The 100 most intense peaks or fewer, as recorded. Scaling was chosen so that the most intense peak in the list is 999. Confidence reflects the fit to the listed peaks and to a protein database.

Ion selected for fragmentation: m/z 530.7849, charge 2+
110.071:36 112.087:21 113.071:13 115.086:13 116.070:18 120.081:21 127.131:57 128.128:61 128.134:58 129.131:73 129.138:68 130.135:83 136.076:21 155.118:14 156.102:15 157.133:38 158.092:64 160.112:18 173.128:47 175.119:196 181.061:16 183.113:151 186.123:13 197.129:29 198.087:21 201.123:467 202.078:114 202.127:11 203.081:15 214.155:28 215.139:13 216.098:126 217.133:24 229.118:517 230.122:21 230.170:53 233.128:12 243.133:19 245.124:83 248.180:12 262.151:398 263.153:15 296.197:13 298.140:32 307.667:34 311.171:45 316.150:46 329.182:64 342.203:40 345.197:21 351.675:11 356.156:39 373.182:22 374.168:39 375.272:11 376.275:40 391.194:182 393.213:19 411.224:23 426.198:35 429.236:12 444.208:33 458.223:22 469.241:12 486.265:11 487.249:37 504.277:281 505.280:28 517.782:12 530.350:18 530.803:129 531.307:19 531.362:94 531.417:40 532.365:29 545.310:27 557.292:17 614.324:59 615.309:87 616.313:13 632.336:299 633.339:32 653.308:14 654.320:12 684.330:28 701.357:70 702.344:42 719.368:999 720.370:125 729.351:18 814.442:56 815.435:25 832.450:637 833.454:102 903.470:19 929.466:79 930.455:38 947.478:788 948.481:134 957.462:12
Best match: IDLSQIESR (confidence 0.99)
PTMs: none; Theoretical neutral mass: 1059.5560 Da; Error: -0.7 ppm; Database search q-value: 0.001; Precursor neutral mass: 1059.555 Da; Order taken from the database: none
Peak identities: 719.368 (y6) | 947.478 (y8) | 832.450 (y7) | 229.118 (b2) | 201.123 (a2) | 262.151 (y2) | 632.336 (y5) | 504.277 (y4) | 175.119 (y1) | 391.194 (y3) | 948.481 (y8 isotope) | 216.098 (internal-SQ) | 720.370 (y6 isotope) | 833.454 (y7 isotope) | 615.309 (y5-NH3) | 130.135 (tag reporter) | 245.124 (y2-NH3) | 929.466 (y8-H2O) | 129.131 (tag reporter) | 701.357 (y6-H2O) | 129.138 (tag reporter) | 158.092 (y1-NH3) | 329.182 (internal-LSQ) | 128.128 (tag reporter) | 614.324 (y5-H2O) | 128.134 (tag reporter) | 127.131 (tag reporter) | 814.442 (y7-H2O) | 316.150 (internal-DLS) | 311.171 (internal-LSQ-H2O) | 702.344 (y6-NH3) | 342.203 (b3) | 374.168 (y3-NH3) | 930.455 (y8-NH3) | 487.249 (y4-NH3) | 307.667 (y5-H2O++) | 444.208 (internal-DLSQ) | 298.140 (internal-DLS-H2O) | 633.339 (y5 isotope) | 505.280 (y4 isotope) | 411.224 (b4-H2O) | 373.182 (y3-H2O) | 458.223 (internal-SQIE) | 112.087 (immonium R-NH3) | 230.122 (b2 isotope) | 198.087 (internal-SQ-H2O) | 243.133 (internal-IE) | 557.292 (b5) | 263.153 (y2 isotope) | 215.139 (internal-IE-CO) | 616.313 (y5-NH3 isotope) | 429.236 (b4) | 351.675 (y6-NH3++) | 486.265 (y4-H2O) | 202.127 (a2 isotope)

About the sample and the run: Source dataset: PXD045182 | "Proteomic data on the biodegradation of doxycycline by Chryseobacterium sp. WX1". The sample was taken from Chryseobacterium sp. P567. Recorded for this sample: strain: WX1; material: cells; time: 24 h; medium: doxycycline degradation medium. The peptides come from proteins digested with trypsin. Fragmentation was carried out by HCD, with Orbitrap Exploris 480 as the instrument.